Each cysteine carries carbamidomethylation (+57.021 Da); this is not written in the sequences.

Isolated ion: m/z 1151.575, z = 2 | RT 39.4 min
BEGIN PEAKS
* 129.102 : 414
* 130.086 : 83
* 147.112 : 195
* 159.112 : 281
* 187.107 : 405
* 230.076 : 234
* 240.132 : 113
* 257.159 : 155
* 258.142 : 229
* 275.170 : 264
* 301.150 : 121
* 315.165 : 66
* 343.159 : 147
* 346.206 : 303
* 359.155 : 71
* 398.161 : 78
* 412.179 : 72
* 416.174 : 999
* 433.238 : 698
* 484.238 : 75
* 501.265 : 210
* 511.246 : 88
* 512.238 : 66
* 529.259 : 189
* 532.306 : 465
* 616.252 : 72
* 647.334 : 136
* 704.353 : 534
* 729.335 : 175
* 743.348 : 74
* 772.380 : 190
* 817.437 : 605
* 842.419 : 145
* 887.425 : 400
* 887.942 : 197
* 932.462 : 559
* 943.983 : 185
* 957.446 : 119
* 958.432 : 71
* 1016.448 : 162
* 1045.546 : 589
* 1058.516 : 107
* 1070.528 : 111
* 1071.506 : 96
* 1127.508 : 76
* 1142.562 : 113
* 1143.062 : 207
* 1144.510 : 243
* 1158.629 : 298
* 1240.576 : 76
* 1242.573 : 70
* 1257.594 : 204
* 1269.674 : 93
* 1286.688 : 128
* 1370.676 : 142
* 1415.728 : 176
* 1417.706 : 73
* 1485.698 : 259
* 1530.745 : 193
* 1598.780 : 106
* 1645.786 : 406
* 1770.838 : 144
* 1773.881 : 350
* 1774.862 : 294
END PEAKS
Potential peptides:
1) SVNDIKDDEQILDLGDVSAQK | firm
PTMs: none
Formula: C96H160N26O39
Order not fixed by the main ion series: S1-V2
Matched peaks: {"129.102": "y1-H2O", "130.086": "y1-NH3", "147.112": "y1", "159.112": "a2", "187.107": "b2", "230.076": "internal ND", "257.159": "y2-H2O", "258.142": "y2-NH3", "275.170": "y2", "301.150": "b3", "343.159": "internal NDI", "346.206": "y3", "359.155": "internal KDD", "398.161": "b4-H2O", "416.174": "b4", "433.238": "y4", "501.265": "a5", "511.246": "b5-H2O", "529.259": "b5", "532.306": "y5", "647.334": "y6", "704.353": "y7", "743.348": "b13^2", "772.380": "b7", "817.437": "y8", "932.462": "y9", "943.983": "y17^2", "1016.448": "b9", "1045.546": "y10", "1058.516": "y19^2", "1142.562": "precursor-H2O^2", "1143.062": "precursor-NH3^2", "1144.510": "b10", "1158.629": "y11", "1257.594": "b11", "1286.688": "y12", "1370.676": "b12", "1415.728": "y13", "1485.698": "b13", "1530.745": "y14", "1598.780": "b14", "1645.786": "y15", "1770.838": "b16", "1773.881": "y16"}

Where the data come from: Experimental condition: organism: human gut metagenome; material: feces (ex vivo cultured gut microbiota). Proteins were proteolysed with trypsin. Fragment spectra were generated by HCD and measured on Orbitrap Exploris 480.